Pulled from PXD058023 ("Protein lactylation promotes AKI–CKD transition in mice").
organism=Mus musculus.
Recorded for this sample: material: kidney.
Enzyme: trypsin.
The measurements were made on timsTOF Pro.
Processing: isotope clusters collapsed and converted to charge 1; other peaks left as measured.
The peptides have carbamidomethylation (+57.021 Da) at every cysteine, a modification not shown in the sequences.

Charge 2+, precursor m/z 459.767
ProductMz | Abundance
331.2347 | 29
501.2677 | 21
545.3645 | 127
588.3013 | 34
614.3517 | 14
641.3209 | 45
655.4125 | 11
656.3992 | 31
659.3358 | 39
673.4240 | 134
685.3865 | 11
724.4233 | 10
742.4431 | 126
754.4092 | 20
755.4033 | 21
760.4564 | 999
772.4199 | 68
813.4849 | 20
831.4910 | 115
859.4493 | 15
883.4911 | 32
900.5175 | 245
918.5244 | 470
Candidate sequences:
1. SASQK(+86.04)ALK	90%
Bond coverage: 7 of 7
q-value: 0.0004
Source protein: Cytochrome c oxidase subunit 4 isoform 1, mitochondrial (Cox4i1, P19783)
Residues: 56-63
Neutral mass: 917.519 Da
What each peak is: y3 (331.2347), internal ASQK(+86.04) (501.2677), y4 (545.3645), b5 (588.3013), b6-H2O (641.3209), y5-NH3 (656.3992), b6 (659.3358), y5 (673.4240), y6-H2O (742.4431), b7-H2O (754.4092), y6 (760.4564), b7 (772.4199), y7-H2O (813.4849), y7 (831.4910), prec (918.5244)